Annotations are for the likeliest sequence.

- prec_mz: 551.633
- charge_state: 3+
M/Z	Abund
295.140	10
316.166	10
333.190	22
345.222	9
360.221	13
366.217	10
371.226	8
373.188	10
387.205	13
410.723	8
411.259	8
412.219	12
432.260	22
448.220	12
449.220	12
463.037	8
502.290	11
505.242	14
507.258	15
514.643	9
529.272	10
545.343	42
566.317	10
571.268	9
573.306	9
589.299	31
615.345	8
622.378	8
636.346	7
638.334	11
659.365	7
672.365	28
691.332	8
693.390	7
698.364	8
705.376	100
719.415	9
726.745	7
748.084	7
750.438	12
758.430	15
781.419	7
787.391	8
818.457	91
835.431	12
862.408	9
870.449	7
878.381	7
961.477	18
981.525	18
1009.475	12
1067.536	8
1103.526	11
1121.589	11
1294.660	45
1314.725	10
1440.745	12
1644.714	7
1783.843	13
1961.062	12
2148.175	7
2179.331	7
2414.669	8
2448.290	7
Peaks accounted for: 316.166: y2-NH3, 333.190: y2, 360.221: b3, 373.188: internal C[+57.0215]LV, 387.205: internal LC[+57.0215]L, 432.260: y3, 545.343: y4, 589.299: internal PGTGYL, 615.345: b6, 638.334: y11-H2O++, 672.365: b7, 705.376: y5, 818.457: y6, 835.431: b8, 981.525: y7, 1121.589: y9-H2O, 1440.745: y12
ID: VIFPGTGYLC[+57.0215]LVWK (confident, 99%)
Chemical formula: C81H121N17O18S
Monoisotopic mass: 1651.8796 Da
Intensity explained: 49%
Cleavages seen: 9 of 13
From protein: Fatty acid synthase (Fasn, P19096)
Position in protein: 884-897

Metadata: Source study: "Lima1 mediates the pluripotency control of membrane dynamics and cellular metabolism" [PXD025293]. The origin of the sample is Mus musculus. Conditions of this sample: treatment: proximity-dependent biotinylation of Lima1 interactors; extract: anti-biotin antibody enrichment of biotinylated peptides. The sample was digested using trypsin. Measurements were performed with timsTOF Pro as the instrument. The peak lists were processed by MaxQuant, which moves fragments of known charge to their 1+ m/z.